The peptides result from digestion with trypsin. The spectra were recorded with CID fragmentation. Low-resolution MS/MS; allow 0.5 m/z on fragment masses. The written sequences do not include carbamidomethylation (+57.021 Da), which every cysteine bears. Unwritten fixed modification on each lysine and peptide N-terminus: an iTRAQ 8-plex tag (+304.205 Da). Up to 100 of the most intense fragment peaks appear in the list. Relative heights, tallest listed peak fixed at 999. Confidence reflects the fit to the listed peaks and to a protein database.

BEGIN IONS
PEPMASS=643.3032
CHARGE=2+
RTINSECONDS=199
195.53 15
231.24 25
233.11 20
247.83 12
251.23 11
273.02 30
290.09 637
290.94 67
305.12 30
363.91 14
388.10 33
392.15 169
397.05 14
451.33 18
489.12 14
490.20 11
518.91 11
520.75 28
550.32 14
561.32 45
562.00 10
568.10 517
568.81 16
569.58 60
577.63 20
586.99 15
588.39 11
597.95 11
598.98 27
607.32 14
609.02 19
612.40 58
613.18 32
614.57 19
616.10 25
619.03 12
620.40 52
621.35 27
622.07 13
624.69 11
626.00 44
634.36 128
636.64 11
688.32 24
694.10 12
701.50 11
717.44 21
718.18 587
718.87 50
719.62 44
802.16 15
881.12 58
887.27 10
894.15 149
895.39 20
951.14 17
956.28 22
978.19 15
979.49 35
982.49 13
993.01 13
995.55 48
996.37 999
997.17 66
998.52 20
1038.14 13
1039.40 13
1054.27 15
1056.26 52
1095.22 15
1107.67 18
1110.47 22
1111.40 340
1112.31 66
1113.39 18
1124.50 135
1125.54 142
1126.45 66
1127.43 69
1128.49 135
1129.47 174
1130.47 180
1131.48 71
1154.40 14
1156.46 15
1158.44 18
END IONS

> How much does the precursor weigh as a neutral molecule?
The expression (m/z − 1.00728) × 2 evaluates to 1284.592 Da.

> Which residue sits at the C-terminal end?
Arginine, written R.

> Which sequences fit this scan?
SPNDYDDR
Posterior probability: 99%
Alternative assignments: none in contention

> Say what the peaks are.
273.02 (y2-NH3) | 290.09 (y2) | 388.10 (y3-NH3) | 392.15 (b1) | 568.10 (y4) | 634.36 (precursor-H2O++) | 718.18 (b4) | 894.15 (y7) | 996.37 (b6) | 997.17 (b6 isotope) | 1111.40 (b7) | 1112.31 (b7 isotope)

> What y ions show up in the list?
y2, y4 and y7.